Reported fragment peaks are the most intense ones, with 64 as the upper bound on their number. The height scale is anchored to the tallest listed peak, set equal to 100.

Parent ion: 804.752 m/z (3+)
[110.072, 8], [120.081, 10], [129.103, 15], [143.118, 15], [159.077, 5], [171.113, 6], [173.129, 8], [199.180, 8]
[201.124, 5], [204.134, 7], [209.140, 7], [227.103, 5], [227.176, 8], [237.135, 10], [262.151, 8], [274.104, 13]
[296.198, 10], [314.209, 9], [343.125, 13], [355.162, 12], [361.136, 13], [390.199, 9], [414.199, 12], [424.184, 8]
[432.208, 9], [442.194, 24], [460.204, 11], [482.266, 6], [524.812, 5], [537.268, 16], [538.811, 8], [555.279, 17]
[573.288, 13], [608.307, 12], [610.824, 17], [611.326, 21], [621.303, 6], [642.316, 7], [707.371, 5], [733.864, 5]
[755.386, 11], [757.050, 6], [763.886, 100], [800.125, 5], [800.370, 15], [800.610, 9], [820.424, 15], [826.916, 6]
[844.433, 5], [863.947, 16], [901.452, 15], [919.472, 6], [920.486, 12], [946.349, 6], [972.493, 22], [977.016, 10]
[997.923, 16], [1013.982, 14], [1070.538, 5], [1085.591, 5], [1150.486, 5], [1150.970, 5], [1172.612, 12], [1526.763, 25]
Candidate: TGDSVLISIPEQSIAGHVAFGEGK (confidence 99%)
Modifications: none
Formula: C106H170N28O36
Bond coverage: 17 of 23
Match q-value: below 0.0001
Stretches of unproven order: T1-G2, P10-Q12, S13-I14, G21-E22, G23-K24
Explained peaks:
110.072	H immonium
120.081	F immonium
129.103	y1-18
143.118	internal VA-28
159.077	b2
171.113	internal VA
173.129	internal IS-28
199.180	internal LI-28
201.124	internal IS
204.134	y2
209.140	internal HV-28
227.103	internal PE
227.176	internal LI
237.135	internal HV
274.104	b3
296.198	internal LIS-18
314.209	internal LIS
343.125	b4-18
355.162	internal PEQ
361.136	b4
390.199	y4
432.208	a5
442.194	b5-18
460.204	b5
537.268	y5
555.279	b6-18
573.288	b6
608.307	y6
642.316	y13-17^2+
707.371	y7
763.886	y15^2+
820.424	y16^2+
844.433	y8
863.947	y17^2+
901.452	y9
920.486	y18^2+
972.493	y10
1172.612	y12
1526.763	y15

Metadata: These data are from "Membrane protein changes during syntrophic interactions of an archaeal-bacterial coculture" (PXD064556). The study covers Nitratidesulfovibrio vulgaris str. Hildenborough and Methanococcus maripaludis S2. Recorded for this sample: treatment: monoculture; material: whole cells; medium: CCMA medium, anaerobic, 37 °C; time: stationary phase. The peptides come from proteins digested with trypsin. For these measurements the instrument was Orbitrap Exploris 480 and fragmentation was done by HCD.